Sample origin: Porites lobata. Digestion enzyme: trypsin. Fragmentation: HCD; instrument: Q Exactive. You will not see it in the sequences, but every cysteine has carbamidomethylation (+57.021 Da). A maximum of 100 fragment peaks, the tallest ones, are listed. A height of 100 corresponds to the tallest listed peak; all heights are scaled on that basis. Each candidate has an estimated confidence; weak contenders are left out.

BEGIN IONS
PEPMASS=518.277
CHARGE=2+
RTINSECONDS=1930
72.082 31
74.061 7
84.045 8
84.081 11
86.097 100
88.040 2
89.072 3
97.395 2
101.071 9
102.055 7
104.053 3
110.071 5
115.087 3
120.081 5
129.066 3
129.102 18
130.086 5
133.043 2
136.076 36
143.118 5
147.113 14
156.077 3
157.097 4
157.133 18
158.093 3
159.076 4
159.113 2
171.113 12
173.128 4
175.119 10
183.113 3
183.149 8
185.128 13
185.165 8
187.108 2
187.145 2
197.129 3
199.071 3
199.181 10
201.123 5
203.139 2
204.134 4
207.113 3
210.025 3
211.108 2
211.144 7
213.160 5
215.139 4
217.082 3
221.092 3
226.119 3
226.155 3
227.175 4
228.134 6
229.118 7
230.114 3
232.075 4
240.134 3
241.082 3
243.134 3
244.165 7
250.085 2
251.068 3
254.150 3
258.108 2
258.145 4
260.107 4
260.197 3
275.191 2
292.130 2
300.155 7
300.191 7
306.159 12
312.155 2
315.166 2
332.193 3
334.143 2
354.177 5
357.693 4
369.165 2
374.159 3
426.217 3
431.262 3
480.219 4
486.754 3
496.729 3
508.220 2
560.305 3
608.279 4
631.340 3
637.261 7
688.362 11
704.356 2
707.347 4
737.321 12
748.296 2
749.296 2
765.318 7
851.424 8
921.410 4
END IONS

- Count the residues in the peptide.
  A total of 10 residues.

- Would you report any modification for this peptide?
  Negative.

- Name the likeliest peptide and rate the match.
  LAYGAEVQGK [99%]

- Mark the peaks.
  147.113 y1, 204.134 y2, 332.193 y3, 431.262 y4, 560.305 y5, 631.340 y6, 688.362 y7, 851.424 y8, 426.217 y8^2, 185.128 b2, 704.356 b7, 129.102 y1-H2O, 130.086 y1-NH3, 187.108 y2-NH3, 315.166 y3-NH3, 157.133 a2, 129.066 GA internal, 201.123 EV-CO internal, 211.108 EV-H2O internal, 221.092 YG internal, 228.134 VQ internal, 229.118 EV internal, 258.108 GAE internal, 292.130 AYG internal, 300.155 AEV internal, 72.082 Imm-V, 84.045 Imm-E-H2O, 84.081 Imm-K-NH3, 86.097 Imm-L/I, 101.071 Imm-Q, 102.055 Imm-E, 136.076 Imm-Y

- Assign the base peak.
  Identity of m/z 86.097: Imm-L/I - the immonium ion of leucine or isoleucine.

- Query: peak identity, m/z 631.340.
  You are looking at y6 at m/z 631.340, which corresponds to the last 6 residues (AEVQGK), charge 1+.